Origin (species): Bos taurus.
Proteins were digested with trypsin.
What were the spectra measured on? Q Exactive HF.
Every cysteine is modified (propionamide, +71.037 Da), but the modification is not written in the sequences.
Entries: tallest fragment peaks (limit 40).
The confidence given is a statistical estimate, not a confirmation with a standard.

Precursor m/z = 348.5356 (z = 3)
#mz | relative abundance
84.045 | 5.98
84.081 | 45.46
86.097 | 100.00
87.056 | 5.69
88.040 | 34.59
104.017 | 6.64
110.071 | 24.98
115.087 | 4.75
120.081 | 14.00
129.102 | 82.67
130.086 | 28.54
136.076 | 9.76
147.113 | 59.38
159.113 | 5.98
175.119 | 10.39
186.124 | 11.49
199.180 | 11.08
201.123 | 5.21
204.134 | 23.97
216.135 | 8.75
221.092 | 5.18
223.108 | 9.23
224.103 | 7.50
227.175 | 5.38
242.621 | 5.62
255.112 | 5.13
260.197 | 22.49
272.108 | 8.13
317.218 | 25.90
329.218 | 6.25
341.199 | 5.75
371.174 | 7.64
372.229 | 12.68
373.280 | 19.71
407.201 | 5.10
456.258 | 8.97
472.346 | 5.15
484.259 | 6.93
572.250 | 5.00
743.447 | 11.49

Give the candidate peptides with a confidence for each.
1. DGKPCVIIK, near certain, 99%

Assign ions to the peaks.
imm K-NH3 = 84.081 | imm L/I = 86.097 | a1 = 88.040 | y1-H2O = 129.102 | y1-NH3 = 130.086 | y1 = 147.113 | int GK = 186.124 | int II-CO = 199.180 | int II = 227.175 | y2 = 260.197 | int PC = 272.108 | int PCV = 371.174 | y6++ = 372.229 | y3 = 373.280 | y4 = 472.346 | int PCVI = 484.259 | b5 = 572.250 | y6 = 743.447

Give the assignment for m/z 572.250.
m/z 572.250: b5, the first 5 residues (DGKPC), charge 1+.

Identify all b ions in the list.
b5.